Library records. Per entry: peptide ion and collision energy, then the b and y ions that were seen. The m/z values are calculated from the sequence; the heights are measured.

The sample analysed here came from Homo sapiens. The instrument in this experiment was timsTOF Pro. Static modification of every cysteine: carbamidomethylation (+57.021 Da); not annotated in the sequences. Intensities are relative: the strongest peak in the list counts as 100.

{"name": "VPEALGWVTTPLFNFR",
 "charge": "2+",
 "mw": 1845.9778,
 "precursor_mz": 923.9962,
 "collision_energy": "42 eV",
 "peaks": [[753.393,100,"b(7)"],[793.436,94,"y(6)"],[397.208,86,"b(4)"],[583.299,80,"y(4)"],[567.314,72,"b(6)"],[1450.784,64,"y(12)"],[995.531,51,"y(8)"],[1337.700,48,"y(11)"],[894.483,46,"y(7)"],[510.292,42,"b(5)"],[953.509,41,"b(9)"],[1280.679,37,"y(10)"],[1094.599,28,"y(9)"],[852.461,15,"b(8)"]]}

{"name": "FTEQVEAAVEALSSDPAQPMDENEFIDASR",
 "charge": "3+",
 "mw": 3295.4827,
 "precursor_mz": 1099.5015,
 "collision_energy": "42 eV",
 "peaks": [[1375.674,100,"b(13)"],[975.478,93,"b(9)"],[860.386,91,"y(15)++"],[1080.496,79,"y(9)"],[734.336,75,"b(6)"],[712.312,74,"y(12)++"],[448.215,73,"y(4)"],[605.293,71,"b(5)"],[708.367,71,"y(6)"],[776.341,68,"y(13)++"],[1004.931,66,"y(18)++"],[1288.642,56,"b(12)"],[561.299,52,"y(5)"],[1246.566,50,"y(23)++"],[876.410,45,"b(8)"],[1423.616,39,"y(12)"],[1104.521,36,"b(10)"],[805.373,34,"b(7)"],[1326.563,34,"y(11)"]]}

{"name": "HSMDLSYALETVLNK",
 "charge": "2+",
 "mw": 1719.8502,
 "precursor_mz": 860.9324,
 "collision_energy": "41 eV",
 "peaks": [[374.240,100,"y(3)"],[703.398,94,"y(6)"],[584.250,86,"b(5)"],[905.382,79,"b(8)"],[574.356,73,"y(5)"],[1137.615,59,"y(10)"],[887.520,57,"y(8)"],[473.308,53,"y(4)"],[471.166,48,"b(4)"],[671.282,47,"b(6)"],[816.483,40,"y(7)"],[1147.509,24,"b(10)"],[1460.709,19,"b(13)"],[1018.466,7,"b(9)"],[1347.625,7,"b(12)"]]}

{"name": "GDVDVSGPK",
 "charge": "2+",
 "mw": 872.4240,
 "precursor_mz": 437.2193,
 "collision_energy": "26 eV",
 "peaks": [[602.314,100,"y(6)"],[301.187,61,"y(3)"],[388.219,50,"y(4)"],[816.410,42,"y(8)"],[487.287,40,"y(5)"],[701.383,38,"y(7)"],[727.326,30,"b(8)"]]}

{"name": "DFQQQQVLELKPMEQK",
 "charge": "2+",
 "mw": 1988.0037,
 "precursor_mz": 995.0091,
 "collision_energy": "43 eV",
 "peaks": [[391.161,100,"b(3)"],[874.405,63,"b(7)"],[632.307,62,"y(5)"],[1115.613,61,"y(9)"],[519.220,59,"b(4)"],[1002.529,52,"y(8)"],[760.402,52,"y(6)"],[873.486,40,"y(7)"],[1116.532,14,"b(9)"]]}

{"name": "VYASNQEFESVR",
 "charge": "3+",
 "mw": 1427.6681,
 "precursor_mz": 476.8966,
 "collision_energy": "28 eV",
 "peaks": [[637.330,100,"y(5)"],[504.741,93,"y(8)++"],[490.262,71,"y(4)"],[665.307,68,"y(11)++"],[548.257,59,"y(9)++"],[1008.474,51,"y(8)"]]}

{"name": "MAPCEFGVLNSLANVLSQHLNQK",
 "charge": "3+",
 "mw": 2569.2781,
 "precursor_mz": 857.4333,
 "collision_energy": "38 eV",
 "peaks": [[320.182,100,"y(5)++"],[1184.608,98,"y(21)++"],[991.545,89,"y(18)++"],[275.171,77,"y(2)"],[626.344,76,"y(11)++"],[783.423,75,"y(14)++"],[726.402,72,"y(13)++"],[854.448,70,"y(7)"],[1136.081,67,"y(20)++"],[767.416,63,"y(6)"],[502.298,62,"y(4)"],[839.965,62,"y(15)++"],[736.279,54,"b(6)"],[1251.680,54,"y(11)"],[967.532,47,"y(8)"],[1220.126,46,"y(22)++"],[389.214,46,"y(3)"],[1056.066,44,"y(19)++"],[1005.453,43,"b(9)"],[1180.643,41,"y(10)"],[892.369,39,"b(8)"],[639.357,34,"y(5)"],[484.270,33,"y(8)++"],[918.010,31,"y(17)++"],[1066.600,30,"y(9)"],[1119.496,19,"b(10)"]]}

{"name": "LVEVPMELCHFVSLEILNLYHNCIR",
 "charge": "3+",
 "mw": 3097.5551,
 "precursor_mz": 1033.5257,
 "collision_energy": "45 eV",
 "peaks": [[822.930,100,"y(13)++"],[658.351,91,"y(10)++"],[538.324,76,"b(5)"],[441.271,62,"b(4)"],[945.998,62,"y(15)++"],[342.202,61,"b(3)"],[1329.653,51,"y(21)++"],[892.442,47,"b(15)++"],[1089.526,47,"y(8)"],[1094.543,44,"y(17)++"],[1071.521,40,"b(9)"],[1315.694,38,"y(10)"]]}

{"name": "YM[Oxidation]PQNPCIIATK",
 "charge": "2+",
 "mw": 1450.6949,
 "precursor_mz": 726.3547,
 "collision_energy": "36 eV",
 "peaks": [[1141.603,100,"y(10)"],[802.449,83,"y(7)"],[650.260,54,"b(5)"],[1204.549,46,"b(10)"],[1133.512,45,"b(9)"],[311.106,41,"b(2)"],[545.366,40,"y(5)"],[319.198,39,"y(3)"],[432.282,38,"y(4)"],[536.217,35,"b(4)"],[907.344,32,"b(7)"],[916.492,27,"y(8)"]]}

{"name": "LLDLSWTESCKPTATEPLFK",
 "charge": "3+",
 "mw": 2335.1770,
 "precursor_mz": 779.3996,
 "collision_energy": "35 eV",
 "peaks": [[941.456,100,"y(16)++"],[1055.512,97,"y(18)++"],[342.202,94,"b(3)"],[566.324,90,"y(10)++"],[646.339,74,"y(11)++"],[754.377,73,"y(13)++"],[897.940,73,"y(15)++"],[542.318,68,"b(5)"],[728.398,66,"b(6)"],[829.445,66,"b(7)"],[227.175,61,"b(2)"],[689.855,59,"y(12)++"],[804.901,58,"y(14)++"],[407.265,52,"y(3)"],[1112.054,49,"y(19)++"],[997.998,47,"y(17)++"],[633.361,43,"y(5)"],[1003.546,40,"y(9)"],[965.467,40,"b(17)++"],[805.445,35,"y(7)"],[504.318,31,"y(4)"],[455.286,31,"b(4)"],[734.408,23,"y(6)"],[1131.641,10,"y(10)"]]}